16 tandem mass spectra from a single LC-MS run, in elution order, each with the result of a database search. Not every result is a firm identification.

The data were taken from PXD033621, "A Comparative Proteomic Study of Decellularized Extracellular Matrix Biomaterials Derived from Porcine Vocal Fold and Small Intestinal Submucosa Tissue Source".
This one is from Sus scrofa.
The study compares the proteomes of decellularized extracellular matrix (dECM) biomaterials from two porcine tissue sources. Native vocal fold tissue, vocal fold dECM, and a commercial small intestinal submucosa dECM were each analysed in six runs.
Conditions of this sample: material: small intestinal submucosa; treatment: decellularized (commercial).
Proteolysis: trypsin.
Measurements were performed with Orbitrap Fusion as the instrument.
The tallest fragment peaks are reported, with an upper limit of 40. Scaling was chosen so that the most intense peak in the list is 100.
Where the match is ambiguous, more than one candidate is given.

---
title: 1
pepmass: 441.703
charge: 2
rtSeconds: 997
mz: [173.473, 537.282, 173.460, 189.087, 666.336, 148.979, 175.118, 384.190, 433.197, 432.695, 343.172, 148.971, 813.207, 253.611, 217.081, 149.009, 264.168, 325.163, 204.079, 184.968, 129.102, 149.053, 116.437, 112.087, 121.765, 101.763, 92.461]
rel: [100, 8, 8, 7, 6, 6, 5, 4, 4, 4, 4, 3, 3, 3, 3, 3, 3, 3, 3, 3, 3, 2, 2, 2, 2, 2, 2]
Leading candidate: DTEAM[+31.9898]KR (prob. 0.90)
PTMs: dioxidation on M5; Theoretical neutral mass: 881.3913 Da; Observed mass: 881.391 Da
Peak labels: 175.12 is y1; 537.28 is y4; 666.34 is y5; 384.19 is y6++; 217.08 is b2; 189.09 is a2; 432.70 is precursor-H2O++; 433.20 is precursor-NH3++; 112.09 is R-NH3 immonium

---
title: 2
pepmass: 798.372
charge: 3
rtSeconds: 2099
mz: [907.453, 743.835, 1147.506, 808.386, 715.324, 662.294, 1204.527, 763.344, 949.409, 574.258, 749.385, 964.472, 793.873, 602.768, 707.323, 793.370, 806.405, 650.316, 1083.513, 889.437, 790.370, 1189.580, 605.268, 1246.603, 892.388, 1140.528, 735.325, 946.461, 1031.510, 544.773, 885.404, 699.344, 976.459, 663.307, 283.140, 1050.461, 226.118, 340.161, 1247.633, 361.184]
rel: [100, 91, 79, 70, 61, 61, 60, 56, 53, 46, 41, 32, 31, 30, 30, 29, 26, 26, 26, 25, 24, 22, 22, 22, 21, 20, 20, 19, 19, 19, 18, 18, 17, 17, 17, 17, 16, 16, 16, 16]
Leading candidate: TGP[+15.9949]P[+15.9949]GPP[+15.9949]GVVGPQGPTGETGPM[+15.9949]GER (prob. 0.30); or TGP[+15.9949]P[+15.9949]GPP[+15.9949]GVVGPQGPTGETGP[+15.9949]MGER (prob. 0.20); or TGPP[+15.9949]GP[+15.9949]P[+15.9949]GVVGPQGPTGETGPM[+15.9949]GER (prob. 0.10); or TGPP[+15.9949]GP[+15.9949]P[+15.9949]GVVGPQGPTGETGP[+15.9949]MGER (prob. 0.10)
Localization is not certain.
Observed mass: 2392.094 Da
Peak labels for the first candidate: 361.18 is y3; 605.27 is y5; 662.29 is y6; 763.34 is y7; 892.39 is y8; 949.41 is y9; 1050.46 is y10; 1147.51 is y11; 574.26 is y11++; 1204.53 is y12; 602.77 is y12++; 715.32 is y14++; 743.84 is y15++; 793.37 is y16++; 976.46 is y20++; 808.39 is b9; 907.45 is b10; 964.47 is b11; 1189.58 is b13; 1246.60 is b14; 699.34 is y7-CH4SO; 885.40 is y9-CH4SO; 1083.51 is y11-CH4SO; 1140.53 is y12-CH4SO; 735.33 is y15-NH3++; 790.37 is b9-H2O; 889.44 is b10-H2O; 946.46 is b11-H2O; 226.12 is internal-PQ; 283.14 is internal-GPQ; 340.16 is internal-GPQG; 793.87 is y16++ isotope

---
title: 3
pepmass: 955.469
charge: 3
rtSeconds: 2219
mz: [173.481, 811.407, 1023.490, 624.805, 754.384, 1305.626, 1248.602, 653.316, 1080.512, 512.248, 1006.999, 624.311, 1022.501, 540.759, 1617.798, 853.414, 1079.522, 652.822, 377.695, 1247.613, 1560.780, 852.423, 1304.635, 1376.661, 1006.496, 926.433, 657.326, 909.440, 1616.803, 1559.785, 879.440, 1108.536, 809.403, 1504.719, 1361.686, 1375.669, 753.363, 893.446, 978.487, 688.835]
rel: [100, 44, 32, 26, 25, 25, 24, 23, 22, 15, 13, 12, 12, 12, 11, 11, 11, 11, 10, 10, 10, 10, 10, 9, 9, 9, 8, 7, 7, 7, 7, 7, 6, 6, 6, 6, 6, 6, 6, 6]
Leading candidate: unidentified
Observed mass: 2863.385 Da

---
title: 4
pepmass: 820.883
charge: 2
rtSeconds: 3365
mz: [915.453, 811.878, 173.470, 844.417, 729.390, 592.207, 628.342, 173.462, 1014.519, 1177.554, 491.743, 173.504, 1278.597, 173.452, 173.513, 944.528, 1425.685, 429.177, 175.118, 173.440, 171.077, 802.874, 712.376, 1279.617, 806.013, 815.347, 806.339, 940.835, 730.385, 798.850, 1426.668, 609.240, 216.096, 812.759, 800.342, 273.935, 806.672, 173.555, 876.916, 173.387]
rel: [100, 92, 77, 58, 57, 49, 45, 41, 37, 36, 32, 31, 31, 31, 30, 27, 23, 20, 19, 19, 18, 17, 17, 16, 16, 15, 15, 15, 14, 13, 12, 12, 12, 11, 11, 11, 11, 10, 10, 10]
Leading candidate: QSFTM[+31.9898]VADTPENLR (prob. 0.90)
PTMs: dioxidation on M5; Theoretical neutral mass: 1639.7512 Da; From protein: LIM and SH3 domain protein 1 (LASP1, A0A8D0Z2X0); Taxon: Sus scrofa; Observed mass: 1639.751 Da
Peak labels: 175.12 is y1; 628.34 is y5; 729.39 is y6; 844.42 is y7; 915.45 is y8; 1014.52 is y9; 1177.55 is y10; 1278.60 is y11; 216.10 is b2; 609.24 is b5-H2O; 811.88 is precursor-H2O++

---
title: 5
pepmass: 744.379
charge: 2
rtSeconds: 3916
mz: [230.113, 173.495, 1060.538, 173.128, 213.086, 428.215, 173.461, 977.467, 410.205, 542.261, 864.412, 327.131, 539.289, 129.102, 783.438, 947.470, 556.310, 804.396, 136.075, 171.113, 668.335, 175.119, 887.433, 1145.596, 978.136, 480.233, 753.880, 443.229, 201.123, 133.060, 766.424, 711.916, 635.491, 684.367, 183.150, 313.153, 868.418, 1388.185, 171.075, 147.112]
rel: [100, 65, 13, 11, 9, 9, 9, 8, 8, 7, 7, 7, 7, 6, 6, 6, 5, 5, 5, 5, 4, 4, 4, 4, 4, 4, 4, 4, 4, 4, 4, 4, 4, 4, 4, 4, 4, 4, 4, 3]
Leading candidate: GVATNIQVYNPTPN (prob. 0.99)
PTMs: none; Theoretical neutral mass: 1486.7416 Da; Observed mass: 1486.743 Da
Peak labels: 133.06 is y1; 230.11 is y2; 428.22 is y4; 542.26 is y5; 804.40 is y7; 443.23 is b5; 556.31 is b6; 684.37 is b7; 783.44 is b8; 1060.54 is b10; 213.09 is y2-NH3; 313.15 is y3-H2O; 410.21 is y4-H2O; 539.29 is b6-NH3; 766.42 is b8-NH3; 129.10 is a2; 171.11 is internal-VA; 136.08 is Y immonium

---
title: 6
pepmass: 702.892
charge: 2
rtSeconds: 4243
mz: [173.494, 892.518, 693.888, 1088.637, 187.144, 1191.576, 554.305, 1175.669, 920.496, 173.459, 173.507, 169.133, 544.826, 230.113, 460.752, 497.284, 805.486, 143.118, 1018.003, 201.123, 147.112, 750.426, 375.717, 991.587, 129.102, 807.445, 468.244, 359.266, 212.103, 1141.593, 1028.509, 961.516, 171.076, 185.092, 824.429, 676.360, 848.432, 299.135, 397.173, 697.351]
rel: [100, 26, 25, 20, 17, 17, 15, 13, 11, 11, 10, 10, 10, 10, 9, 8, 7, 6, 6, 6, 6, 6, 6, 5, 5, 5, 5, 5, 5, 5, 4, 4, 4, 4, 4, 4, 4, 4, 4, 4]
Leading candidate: QTSPVSAM[+31.9898]LVLVK (prob. 0.85)
PTMs: dioxidation on M8; Theoretical neutral mass: 1403.7694 Da; Observed mass: 1403.769 Da
Peak labels: 147.11 is y1; 359.27 is y3; 805.49 is y7; 892.52 is y8; 991.59 is y9; 1088.64 is y10; 544.83 is y10++; 1175.67 is y11; 230.11 is b2; 129.10 is y1-H2O; 212.10 is b2-H2O; 299.14 is b3-H2O; 397.17 is b4-NH3; 1028.51 is b10-H2O; 1141.59 is b11-H2O; 693.89 is precursor-H2O++

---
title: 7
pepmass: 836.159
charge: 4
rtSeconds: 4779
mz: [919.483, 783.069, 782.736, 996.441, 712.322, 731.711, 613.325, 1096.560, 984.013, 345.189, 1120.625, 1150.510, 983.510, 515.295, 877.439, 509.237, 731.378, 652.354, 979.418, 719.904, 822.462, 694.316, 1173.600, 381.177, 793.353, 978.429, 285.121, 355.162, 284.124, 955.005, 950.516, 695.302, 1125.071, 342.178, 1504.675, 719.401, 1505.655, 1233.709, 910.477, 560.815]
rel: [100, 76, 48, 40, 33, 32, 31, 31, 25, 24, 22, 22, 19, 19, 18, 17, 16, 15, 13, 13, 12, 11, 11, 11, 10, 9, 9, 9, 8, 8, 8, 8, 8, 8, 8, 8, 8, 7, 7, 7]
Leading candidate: GVQGPSGEP[+15.9949]GNPGPEGAP[+15.9949]GTEGFIGLQGLHGLP[+15.9949]GR (prob. 0.40)
Observed mass: 3340.607 Da
Peak labels: 345.19 is y3; 515.30 is y5; 652.35 is y6; 822.46 is y8; 950.52 is y9; 1120.63 is y11; 560.82 is y11++; 1233.71 is y12; 719.40 is y14++; 919.48 is y18++; 613.33 is y18+++; 955.01 is y19++; 983.51 is y20++; 1096.56 is y22++; 731.38 is y22+++; 1125.07 is y23++; 1173.60 is y24++; 782.74 is y24+++; 877.44 is y27+++; 342.18 is b4; 712.32 is b8; 996.44 is b11; 1150.51 is b13; 1504.68 is b17; 910.48 is y18-H2O++; 509.24 is b6-NH3; 694.32 is b8-H2O; 695.30 is b8-NH3; 978.43 is b11-H2O; 979.42 is b11-NH3; 284.12 is internal-GPE; 285.12 is internal-P[+15.9949]GN; 355.16 is internal-PEGA; 381.18 is internal-PGPE; 719.90 is y14++ isotope; 731.71 is y22+++ isotope; 783.07 is y24+++ isotope; 984.01 is y20++ isotope

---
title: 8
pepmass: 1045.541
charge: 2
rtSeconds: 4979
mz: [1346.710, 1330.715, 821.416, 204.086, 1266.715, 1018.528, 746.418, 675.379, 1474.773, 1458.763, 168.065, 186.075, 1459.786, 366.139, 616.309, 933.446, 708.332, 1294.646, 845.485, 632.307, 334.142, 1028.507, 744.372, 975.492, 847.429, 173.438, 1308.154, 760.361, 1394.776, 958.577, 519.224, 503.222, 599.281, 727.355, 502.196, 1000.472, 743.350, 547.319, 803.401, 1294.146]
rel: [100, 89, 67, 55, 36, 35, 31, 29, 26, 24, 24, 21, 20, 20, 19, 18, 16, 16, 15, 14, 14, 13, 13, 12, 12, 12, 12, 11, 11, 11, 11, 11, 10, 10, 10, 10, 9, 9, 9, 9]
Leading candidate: VAM[+31.9898]ANIQPQM[+15.9949]LVAGATSIAR (prob. 0.30); or VAM[+31.9898]ANIQP[+15.9949]QMLVAGATSIAR (prob. 0.05)
Localization is not certain.
Observed mass: 2089.067 Da
Peak labels for the first candidate: 547.32 is y5; 675.38 is y7; 746.42 is y8; 845.49 is y9; 958.58 is y10; 1330.72 is y13; 1458.76 is y14; 334.14 is b3; 519.22 is b5; 632.31 is b6; 760.36 is b7; 1266.72 is y13-CH4SO; 1394.78 is y14-CH4SO; 502.20 is b5-NH3; 743.35 is b7-NH3

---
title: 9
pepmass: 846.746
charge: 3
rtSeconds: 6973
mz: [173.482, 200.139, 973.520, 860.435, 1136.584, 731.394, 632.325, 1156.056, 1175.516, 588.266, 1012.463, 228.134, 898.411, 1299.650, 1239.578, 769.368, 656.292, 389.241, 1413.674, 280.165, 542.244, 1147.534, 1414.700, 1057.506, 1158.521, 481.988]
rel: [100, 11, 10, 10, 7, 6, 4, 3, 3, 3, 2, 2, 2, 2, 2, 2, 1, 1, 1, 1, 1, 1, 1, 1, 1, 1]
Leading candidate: NIPTVN[+0.9840]ENLENYYLEVNELEK (prob. 0.75); or NIPTVNEN[+0.9840]LENYYLEVNELEK (prob. 0.10)
Localization is not certain.
Observed mass: 2537.216 Da
Peak labels for the first candidate: 389.24 is y3; 632.33 is y5; 731.39 is y6; 860.44 is y7; 973.52 is y8; 1136.58 is y9; 1299.65 is y10; 1413.67 is y11; 1156.06 is y19++; 228.13 is b2; 769.37 is b7; 1239.58 is b11; 1147.53 is y19-NH3++; 200.14 is a2; 542.24 is internal-PTVN[+0.9840]E; 656.29 is internal-PTVN[+0.9840]EN

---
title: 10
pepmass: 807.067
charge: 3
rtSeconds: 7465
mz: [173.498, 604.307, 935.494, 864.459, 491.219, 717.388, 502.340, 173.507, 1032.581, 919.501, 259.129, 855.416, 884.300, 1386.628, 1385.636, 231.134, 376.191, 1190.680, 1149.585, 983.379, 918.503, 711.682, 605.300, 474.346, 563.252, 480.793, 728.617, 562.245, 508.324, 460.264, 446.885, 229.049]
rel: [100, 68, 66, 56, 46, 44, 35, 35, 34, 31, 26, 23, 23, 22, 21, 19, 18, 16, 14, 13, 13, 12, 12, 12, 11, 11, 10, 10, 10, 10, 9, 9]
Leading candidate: KIFLP[+15.9949]EDTYM[+15.9949]DVAFLLDNSR (prob. 0.35)
Observed mass: 2418.179 Da
Peak labels: 376.19 is y3; 491.22 is y4; 604.31 is y5; 717.39 is y6; 864.46 is y7; 935.49 is y8; 1149.59 is y10; 502.34 is b4; 1385.64 is b11; 474.35 is a4; 1386.63 is b11 isotope

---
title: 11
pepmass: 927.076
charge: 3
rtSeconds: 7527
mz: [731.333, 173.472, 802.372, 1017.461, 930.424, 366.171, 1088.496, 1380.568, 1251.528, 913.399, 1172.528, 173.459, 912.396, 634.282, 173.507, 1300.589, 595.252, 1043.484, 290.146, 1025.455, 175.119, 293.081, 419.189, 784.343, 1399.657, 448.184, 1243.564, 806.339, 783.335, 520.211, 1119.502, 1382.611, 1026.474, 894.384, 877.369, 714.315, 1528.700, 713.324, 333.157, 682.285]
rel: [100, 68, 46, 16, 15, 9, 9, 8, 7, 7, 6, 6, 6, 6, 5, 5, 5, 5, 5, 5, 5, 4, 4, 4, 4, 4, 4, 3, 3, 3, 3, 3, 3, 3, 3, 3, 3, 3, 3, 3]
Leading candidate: no confident match
Observed mass: 2778.206 Da

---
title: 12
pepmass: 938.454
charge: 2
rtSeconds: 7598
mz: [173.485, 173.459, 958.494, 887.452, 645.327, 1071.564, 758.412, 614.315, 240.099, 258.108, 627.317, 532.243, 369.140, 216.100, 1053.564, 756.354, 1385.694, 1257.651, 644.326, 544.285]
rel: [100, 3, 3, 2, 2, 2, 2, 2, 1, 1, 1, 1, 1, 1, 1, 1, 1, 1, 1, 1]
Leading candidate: TPM[+31.9898]GLLLEALGQEQEAGS (prob. 0.35)
Observed mass: 1874.893 Da
Peak labels: 532.24 is b5; 645.33 is b6; 758.41 is b7; 887.45 is b8; 958.49 is b9; 1071.56 is b10; 1385.69 is b13; 216.10 is y3-H2O; 627.32 is b6-H2O; 1053.56 is b10-H2O

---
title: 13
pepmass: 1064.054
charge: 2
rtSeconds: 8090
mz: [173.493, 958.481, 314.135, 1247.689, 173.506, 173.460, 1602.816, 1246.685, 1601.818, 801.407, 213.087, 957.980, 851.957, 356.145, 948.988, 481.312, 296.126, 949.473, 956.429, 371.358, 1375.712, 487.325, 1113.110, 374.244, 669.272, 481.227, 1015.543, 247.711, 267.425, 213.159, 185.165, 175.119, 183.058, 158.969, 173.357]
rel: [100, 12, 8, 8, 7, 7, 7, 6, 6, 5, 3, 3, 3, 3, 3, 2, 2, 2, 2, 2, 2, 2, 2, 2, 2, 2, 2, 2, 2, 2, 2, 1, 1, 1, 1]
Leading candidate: VLPDTPEEPFALW[+15.9949]EILNK (prob. 0.20); or VLPDTPEEP[+15.9949]FALWEILNK (prob. 0.15)
Localization is not certain.
Observed mass: 2126.093 Da
Peak labels for the first candidate: 374.24 is y3; 487.33 is y4; 1246.69 is y10; 1375.71 is y11; 1601.82 is y13; 801.41 is y13++; 957.98 is y16++; 213.16 is b2; 949.47 is y16-NH3++; 185.17 is a2; 1247.69 is y10 isotope; 1602.82 is y13 isotope

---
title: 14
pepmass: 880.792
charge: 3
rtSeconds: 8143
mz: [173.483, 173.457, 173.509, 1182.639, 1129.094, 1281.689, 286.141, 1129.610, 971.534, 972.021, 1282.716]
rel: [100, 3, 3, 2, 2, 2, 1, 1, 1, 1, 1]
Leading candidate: N[+0.9840]GLVSDLGIFDQVVSTGGGGHVELLR (prob. 0.60)
Observed mass: 2639.354 Da
Peak labels: 1182.64 is y12; 1281.69 is y13; 286.14 is b3

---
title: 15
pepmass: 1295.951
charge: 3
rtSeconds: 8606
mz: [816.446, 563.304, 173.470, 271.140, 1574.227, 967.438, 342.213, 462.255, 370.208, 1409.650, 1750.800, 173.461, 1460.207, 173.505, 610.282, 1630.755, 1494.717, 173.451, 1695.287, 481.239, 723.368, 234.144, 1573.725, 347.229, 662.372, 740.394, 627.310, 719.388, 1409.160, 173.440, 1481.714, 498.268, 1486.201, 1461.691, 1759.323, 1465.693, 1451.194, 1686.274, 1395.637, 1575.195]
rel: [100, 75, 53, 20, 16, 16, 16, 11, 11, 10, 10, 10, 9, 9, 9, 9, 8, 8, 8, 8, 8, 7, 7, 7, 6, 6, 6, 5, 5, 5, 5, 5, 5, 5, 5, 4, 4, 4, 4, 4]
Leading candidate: VGNVQELSELSEQVLETLHDAM[+15.9949]HETLC[+47.9847]PGVTDISK (prob. 0.35)
Observed mass: 3884.831 Da
Peak labels: 234.14 is y2; 347.23 is y3; 462.26 is y4; 563.30 is y5; 662.37 is y6; 719.39 is y7; 816.45 is y8; 967.44 is y9; 1409.16 is y25++; 1465.69 is y26++; 1573.73 is y28++; 271.14 is b3; 370.21 is b4; 498.27 is b5; 627.31 is b6; 740.39 is b7; 1460.21 is b26++; 1686.27 is y30-NH3++; 481.24 is b5-NH3; 610.28 is b6-NH3; 723.37 is b7-NH3; 1451.19 is b26-H2O++; 342.21 is a4; 1409.65 is y25++ isotope; 1574.23 is y28++ isotope

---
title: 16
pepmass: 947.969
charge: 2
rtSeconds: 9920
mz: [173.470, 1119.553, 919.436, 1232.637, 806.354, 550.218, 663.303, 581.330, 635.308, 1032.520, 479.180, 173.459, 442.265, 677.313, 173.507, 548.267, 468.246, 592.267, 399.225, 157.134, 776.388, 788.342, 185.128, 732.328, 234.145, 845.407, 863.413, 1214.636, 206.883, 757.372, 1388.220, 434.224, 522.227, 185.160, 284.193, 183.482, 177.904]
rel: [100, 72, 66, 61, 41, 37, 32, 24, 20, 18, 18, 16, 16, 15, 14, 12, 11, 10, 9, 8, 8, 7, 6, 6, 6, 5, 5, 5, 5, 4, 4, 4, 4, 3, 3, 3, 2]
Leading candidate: AIVDC[+47.9847]IISIIEENAESK (prob. 0.90)
PTMs: trioxidation on C5; Theoretical neutral mass: 1893.9241 Da; Observed mass: 1893.923 Da
Peak labels: 234.15 is y2; 434.22 is y4; 548.27 is y5; 677.31 is y6; 806.35 is y7; 919.44 is y8; 1032.52 is y9; 1119.55 is y10; 1232.64 is y11; 185.13 is b2; 284.19 is b3; 399.23 is b4; 550.22 is b5; 663.30 is b6; 776.39 is b7; 863.41 is b8; 788.34 is y7-H2O; 1214.64 is y11-H2O; 845.41 is b8-H2O; 157.13 is a2; 522.23 is a5; 635.31 is a6; 479.18 is internal-IVDC[+47.9847]